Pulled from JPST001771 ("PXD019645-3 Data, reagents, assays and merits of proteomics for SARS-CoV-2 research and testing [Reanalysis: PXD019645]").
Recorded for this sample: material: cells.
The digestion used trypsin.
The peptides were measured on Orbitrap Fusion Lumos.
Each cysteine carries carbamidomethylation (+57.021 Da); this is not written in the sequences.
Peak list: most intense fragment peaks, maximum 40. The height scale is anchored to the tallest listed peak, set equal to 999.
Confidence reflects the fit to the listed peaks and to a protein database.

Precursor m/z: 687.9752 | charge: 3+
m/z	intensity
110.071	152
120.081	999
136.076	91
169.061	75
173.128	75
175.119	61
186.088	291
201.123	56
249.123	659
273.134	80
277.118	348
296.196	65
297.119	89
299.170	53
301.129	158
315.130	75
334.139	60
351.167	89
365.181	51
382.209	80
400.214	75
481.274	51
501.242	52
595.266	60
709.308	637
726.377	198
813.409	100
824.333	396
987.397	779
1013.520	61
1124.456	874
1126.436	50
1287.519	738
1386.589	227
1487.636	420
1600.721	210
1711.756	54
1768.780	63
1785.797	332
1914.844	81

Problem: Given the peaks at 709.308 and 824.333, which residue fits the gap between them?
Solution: It works out to 115.025, which fits aspartate (D) (residue mass 115.027).

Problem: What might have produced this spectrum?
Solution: FEGQITVYHYDGGPCYR
Certainty: high

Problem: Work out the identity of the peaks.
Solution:
mz,ion
110.071,immonium H
120.081,immonium F
136.076,immonium Y
173.128,internal-TV-CO
175.119,y1
186.088,internal-GQ
201.123,internal-TV
249.123,a2
273.134,internal-YH-CO
277.118,b2
297.119,internal-EGQ-H2O
299.170,internal-GQI
301.129,internal-YH
315.130,internal-EGQ
334.139,b3
501.242,internal-TVYH
595.266,y4
709.308,y6
824.333,y7
987.397,y8
1124.456,y9
1287.519,y10
1386.589,y11
1487.636,y12
1600.721,y13
1711.756,y14-NH3
1768.780,y15-NH3
1785.797,y15
1914.844,y16